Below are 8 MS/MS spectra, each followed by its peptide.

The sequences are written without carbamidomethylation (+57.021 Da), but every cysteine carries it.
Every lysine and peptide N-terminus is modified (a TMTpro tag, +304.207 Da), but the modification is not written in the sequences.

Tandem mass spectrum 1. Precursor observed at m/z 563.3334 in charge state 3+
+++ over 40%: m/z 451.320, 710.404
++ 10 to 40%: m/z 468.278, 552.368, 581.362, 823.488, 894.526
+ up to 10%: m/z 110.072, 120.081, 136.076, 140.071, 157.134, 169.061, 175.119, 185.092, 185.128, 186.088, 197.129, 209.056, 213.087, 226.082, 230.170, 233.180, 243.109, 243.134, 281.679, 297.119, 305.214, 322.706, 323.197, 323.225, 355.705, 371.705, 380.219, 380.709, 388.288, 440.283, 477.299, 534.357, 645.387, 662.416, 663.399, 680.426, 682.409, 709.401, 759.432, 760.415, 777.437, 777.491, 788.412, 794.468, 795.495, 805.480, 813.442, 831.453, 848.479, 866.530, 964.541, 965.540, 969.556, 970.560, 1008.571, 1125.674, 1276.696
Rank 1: YLELANQTK
Probability: 99%
Chemical formula: C64[13C]14H128N14[15N]4O22; Measured neutral mass: 1686.978 Da; Order taken from the database: none
Ion assignments: 451.320 is y(1) | 552.368 is y(2) | 680.426 is y(3) | 794.468 is y(4) | 468.278 is b(1) | 581.362 is b(2) | 710.404 is b(3) | 823.488 is b(4) | 894.526 is b(5) | 1008.571 is b(6) | 534.357 is y(2)-H2O | 662.416 is y(3)-H2O | 663.399 is y(3)-NH3 | 777.437 is y(4)-NH3 | 848.479 is y(5)-NH3 | 805.480 is b(4)-H2O | 440.283 is a(1) | 682.409 is a(3) | 795.495 is a(4) | 866.530 is a(5) | 157.134 is int LA-CO | 185.128 is int LA | 186.088 is int AN | 243.109 is int NQ | 243.134 is int LE | 136.076 is Imm-Y | 305.214 is tag ion

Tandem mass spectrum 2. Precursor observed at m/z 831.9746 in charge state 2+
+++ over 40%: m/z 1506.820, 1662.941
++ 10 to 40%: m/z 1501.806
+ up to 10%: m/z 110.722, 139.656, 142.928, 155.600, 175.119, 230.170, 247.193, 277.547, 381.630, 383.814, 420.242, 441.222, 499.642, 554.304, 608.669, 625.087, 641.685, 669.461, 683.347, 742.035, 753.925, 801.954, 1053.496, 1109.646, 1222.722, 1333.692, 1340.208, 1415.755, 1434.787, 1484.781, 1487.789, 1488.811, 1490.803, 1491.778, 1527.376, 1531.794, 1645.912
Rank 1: NKEELHER
Probability: 90%
Chemical formula: C59[13C]14H121N17[15N]4O22; Measured neutral mass: 1661.935 Da; Order taken from the database: N1-E3, H6-E7
Ion assignments: 175.119 is y(1) | 441.222 is y(3) | 554.304 is y(4) | 683.347 is y(5) | 1109.646 is b(4) | 1222.722 is b(5) | 1662.941 is p

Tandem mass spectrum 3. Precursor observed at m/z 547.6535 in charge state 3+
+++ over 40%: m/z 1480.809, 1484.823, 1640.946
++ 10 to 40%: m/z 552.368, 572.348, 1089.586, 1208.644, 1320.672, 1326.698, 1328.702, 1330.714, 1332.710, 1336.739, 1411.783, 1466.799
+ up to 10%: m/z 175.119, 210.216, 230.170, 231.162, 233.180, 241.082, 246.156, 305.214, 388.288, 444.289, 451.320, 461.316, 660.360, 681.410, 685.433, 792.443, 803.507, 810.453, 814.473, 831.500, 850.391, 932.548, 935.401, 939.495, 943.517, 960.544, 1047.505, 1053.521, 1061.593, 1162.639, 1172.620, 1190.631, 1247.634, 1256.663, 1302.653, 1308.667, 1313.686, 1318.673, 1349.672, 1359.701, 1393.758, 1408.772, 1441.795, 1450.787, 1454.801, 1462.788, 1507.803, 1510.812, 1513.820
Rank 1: RQLEEETK
Probability: 99%
Chemical formula: C58[13C]14H123N15[15N]4O23; Measured neutral mass: 1639.939 Da; Order taken from the database: Q2-L3
Ion assignments: 451.320 is y(1) | 552.368 is y(2) | 681.410 is y(3) | 810.453 is y(4) | 939.495 is y(5) | 461.316 is b(1) | 231.162 is b(1)++ | 831.500 is b(4) | 960.544 is b(5) | 1089.586 is b(6) | 1190.631 is b(7) | 792.443 is y(4)-H2O | 572.348 is b(2)-NH3 | 685.433 is b(3)-NH3 | 814.473 is b(4)-NH3 | 943.517 is b(5)-NH3 | 1172.620 is b(7)-H2O | 803.507 is a(4) | 932.548 is a(5) | 1061.593 is a(6) | 1162.639 is a(7) | 1640.946 is p | 305.214 is tag ion

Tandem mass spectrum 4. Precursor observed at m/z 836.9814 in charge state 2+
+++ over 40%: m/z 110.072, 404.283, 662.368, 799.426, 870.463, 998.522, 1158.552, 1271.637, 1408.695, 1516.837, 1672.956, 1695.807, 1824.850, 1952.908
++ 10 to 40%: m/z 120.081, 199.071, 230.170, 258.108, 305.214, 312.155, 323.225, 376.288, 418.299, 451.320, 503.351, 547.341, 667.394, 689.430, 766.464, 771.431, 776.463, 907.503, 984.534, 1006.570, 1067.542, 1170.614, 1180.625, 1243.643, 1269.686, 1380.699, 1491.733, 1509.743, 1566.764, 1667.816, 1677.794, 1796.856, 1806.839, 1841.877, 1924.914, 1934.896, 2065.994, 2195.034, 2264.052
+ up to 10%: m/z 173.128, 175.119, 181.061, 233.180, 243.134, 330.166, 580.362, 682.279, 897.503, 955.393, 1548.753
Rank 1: VVWSMVSEK
Probability: 99%
Chemical formula: C64[13C]14H127N13[15N]4O20S; Measured neutral mass: 1671.948 Da; Order taken from the database: none
Ion assignments: 451.320 is y(1) | 580.362 is y(2) | 667.394 is y(3) | 766.464 is y(4) | 897.503 is y(5) | 984.534 is y(6) | 1170.614 is y(7) | 1269.686 is y(8) | 404.283 is b(1) | 503.351 is b(2) | 689.430 is b(3) | 776.463 is b(4) | 907.503 is b(5) | 1006.570 is b(6) | 376.288 is a(1) | 1672.956 is p | 305.214 is tag ion

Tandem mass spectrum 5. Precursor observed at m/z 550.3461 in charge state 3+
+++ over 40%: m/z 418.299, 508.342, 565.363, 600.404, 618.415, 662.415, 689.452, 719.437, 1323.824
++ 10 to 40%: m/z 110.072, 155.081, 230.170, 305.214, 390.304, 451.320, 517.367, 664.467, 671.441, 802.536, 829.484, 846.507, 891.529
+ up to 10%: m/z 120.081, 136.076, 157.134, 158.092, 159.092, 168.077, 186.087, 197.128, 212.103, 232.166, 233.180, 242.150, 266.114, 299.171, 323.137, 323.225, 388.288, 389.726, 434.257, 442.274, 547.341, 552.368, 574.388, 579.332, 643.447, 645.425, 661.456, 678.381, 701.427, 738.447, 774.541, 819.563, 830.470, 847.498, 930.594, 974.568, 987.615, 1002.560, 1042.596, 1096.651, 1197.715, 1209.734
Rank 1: IVTAIQGPGGK
Probability: 99%
Chemical formula: C62[13C]14H131N15[15N]4O20; Measured neutral mass: 1648.016 Da; Order taken from the database: none
Ion assignments: 451.320 is y(1) | 508.342 is y(2) | 565.363 is y(3) | 662.415 is y(4) | 719.437 is y(5) | 847.498 is y(6) | 418.299 is b(1) | 517.367 is b(2) | 618.415 is b(3) | 689.452 is b(4) | 802.536 is b(5) | 930.594 is b(6) | 987.615 is b(7) | 830.470 is y(6)-NH3 | 600.404 is b(3)-H2O | 671.441 is b(4)-H2O | 390.304 is a(1) | 661.456 is a(4) | 774.541 is a(5) | 155.081 is int GP | 158.092 is int QG-CO | 186.087 is int QG | 212.103 is int GPG | 242.150 is int IQ | 299.171 is int IQG | 305.214 is tag ion

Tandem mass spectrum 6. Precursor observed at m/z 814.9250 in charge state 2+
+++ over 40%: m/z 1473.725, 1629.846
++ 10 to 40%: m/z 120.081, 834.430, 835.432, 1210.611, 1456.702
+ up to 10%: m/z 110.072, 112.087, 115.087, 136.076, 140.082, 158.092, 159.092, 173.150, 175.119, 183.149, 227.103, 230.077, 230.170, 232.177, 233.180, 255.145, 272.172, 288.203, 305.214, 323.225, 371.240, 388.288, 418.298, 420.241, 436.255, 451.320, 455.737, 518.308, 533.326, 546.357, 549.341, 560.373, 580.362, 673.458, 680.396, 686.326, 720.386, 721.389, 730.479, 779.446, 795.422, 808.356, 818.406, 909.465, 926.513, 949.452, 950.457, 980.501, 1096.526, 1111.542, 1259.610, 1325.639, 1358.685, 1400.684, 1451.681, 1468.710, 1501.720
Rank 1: DLFDNAMFVPR
Probability: 99%
Chemical formula: C68[13C]7H114N16[15N]2O20S; Measured neutral mass: 1627.835 Da; Order taken from the database: none
Ion assignments: 175.119 is y(1) | 272.172 is y(2) | 371.240 is y(3) | 518.308 is y(4) | 720.386 is y(6) | 834.430 is y(7) | 949.452 is y(8) | 1096.526 is y(9) | 420.241 is b(1) | 533.326 is b(2) | 680.396 is b(3) | 795.422 is b(4) | 909.465 is b(5) | 980.501 is b(6) | 1111.542 is b(7) | 158.092 is y(1)-NH3 | 255.145 is y(2)-NH3 | 112.087 is Imm-R-NH3 | 120.081 is Imm-F | 305.214 is tag ion

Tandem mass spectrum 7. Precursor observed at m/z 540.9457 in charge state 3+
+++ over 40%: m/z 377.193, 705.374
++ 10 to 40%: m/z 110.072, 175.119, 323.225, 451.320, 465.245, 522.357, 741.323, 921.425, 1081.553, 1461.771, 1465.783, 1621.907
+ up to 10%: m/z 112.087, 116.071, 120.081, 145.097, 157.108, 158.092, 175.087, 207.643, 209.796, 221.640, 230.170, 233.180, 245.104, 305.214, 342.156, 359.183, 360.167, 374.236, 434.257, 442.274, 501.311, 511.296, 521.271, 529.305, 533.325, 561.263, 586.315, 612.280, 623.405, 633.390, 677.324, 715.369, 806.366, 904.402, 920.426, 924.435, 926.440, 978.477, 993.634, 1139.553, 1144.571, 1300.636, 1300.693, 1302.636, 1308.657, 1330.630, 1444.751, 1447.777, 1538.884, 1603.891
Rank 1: CM(+15.99)EEQTAK
Probability: 90%
Chemical formula: C54[13C]14H115N13[15N]4O23S2; Measured neutral mass: 1619.815 Da; Order taken from the database: E4-Q5
Ion assignments: 451.320 is y(1) | 522.357 is y(2) | 623.405 is y(3) | 465.245 is b(1) | 612.280 is b(2) | 741.323 is b(3) | 1139.553 is y(7)-NH3 | 677.324 is b(3)-CH4SO | 806.366 is b(4)-CH4SO | 305.214 is tag ion

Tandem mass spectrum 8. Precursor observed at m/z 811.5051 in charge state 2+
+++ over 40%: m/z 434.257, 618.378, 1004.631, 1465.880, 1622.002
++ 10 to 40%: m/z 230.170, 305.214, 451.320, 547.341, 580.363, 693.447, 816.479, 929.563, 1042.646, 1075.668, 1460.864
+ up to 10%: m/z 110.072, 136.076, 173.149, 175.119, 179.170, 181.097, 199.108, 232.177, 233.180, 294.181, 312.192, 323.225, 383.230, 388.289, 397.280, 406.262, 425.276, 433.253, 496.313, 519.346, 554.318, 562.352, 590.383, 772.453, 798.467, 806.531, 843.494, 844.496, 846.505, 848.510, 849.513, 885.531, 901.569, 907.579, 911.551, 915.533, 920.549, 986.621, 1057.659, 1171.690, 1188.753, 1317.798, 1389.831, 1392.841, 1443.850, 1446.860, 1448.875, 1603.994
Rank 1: EIAPTLIEK
Probability: 99%
Chemical formula: C62[13C]14H130N12[15N]4O21; Measured neutral mass: 1620.996 Da; Order taken from the database: none
Ion assignments: 451.320 is y(1) | 580.363 is y(2) | 693.447 is y(3) | 806.531 is y(4) | 907.579 is y(5) | 1004.631 is y(6) | 1075.668 is y(7) | 1188.753 is y(8) | 434.257 is b(1) | 547.341 is b(2) | 618.378 is b(3) | 816.479 is b(5) | 929.563 is b(6) | 1042.646 is b(7) | 1171.690 is b(8) | 562.352 is y(2)-H2O | 986.621 is y(6)-H2O | 1057.659 is y(7)-H2O | 798.467 is b(5)-H2O | 911.551 is b(6)-H2O | 406.262 is a(1) | 519.346 is a(2) | 590.383 is a(3) | 901.569 is a(6) | 1622.002 is p | 181.097 is int PT-H2O | 199.108 is int PT | 294.181 is int PTL-H2O | 312.192 is int PTL | 383.230 is int IAPT | 425.276 is int PTLI | 554.318 is int PTLIE | 305.214 is tag ion

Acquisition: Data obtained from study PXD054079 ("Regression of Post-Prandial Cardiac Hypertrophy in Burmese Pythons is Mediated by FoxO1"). Species: Python bivittatus. Proteins were proteolysed with trypsin. Data were collected on Q Exactive HF-X. Peaks come from MaxQuant's processed lists, in which most multiply charged fragments are given as 1+.